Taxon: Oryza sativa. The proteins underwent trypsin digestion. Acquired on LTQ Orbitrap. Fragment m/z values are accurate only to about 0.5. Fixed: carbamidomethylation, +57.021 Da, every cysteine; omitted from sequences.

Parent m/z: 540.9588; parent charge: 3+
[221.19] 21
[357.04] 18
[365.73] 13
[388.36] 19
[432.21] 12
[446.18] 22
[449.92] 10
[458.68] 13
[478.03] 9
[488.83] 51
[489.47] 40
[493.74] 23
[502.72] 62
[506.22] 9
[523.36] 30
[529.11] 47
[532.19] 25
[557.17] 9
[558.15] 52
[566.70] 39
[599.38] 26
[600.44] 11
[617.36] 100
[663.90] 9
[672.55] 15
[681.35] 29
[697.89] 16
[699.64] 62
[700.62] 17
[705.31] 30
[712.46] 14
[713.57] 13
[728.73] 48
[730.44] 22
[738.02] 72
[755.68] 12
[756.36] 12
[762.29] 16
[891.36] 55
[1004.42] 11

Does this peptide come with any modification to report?
No reportable modification.

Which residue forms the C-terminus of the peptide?
Lysine, K.

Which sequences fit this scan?
- KNESVFGELQTQLK	99%

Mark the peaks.
365.73 → y6^2
388.36 → y3
446.18 → b8^2
449.92 → y8-H2O^2
458.68 → y8^2
493.74 → b9-H2O^2
502.72 → b9^2
523.36 → y9-H2O^2
532.19 → y9^2
566.70 → b10^2
599.38 → y5-H2O
600.44 → y5-H2O+i
617.36 → y5
705.31 → b6
712.46 → y6-H2O
730.44 → y6
738.02 → b13^2
762.29 → b7
891.36 → b8
1004.42 → b9

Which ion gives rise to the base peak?
The peak at m/z 617.36 belongs to y5, i.e. the last 5 residues (QTQLK), charge 1+.

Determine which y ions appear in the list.
y3, y5, y6, y8 and y9.

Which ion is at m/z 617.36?
m/z 617.36 is assigned as y5, that is, the last 5 residues (QTQLK), charge 1+.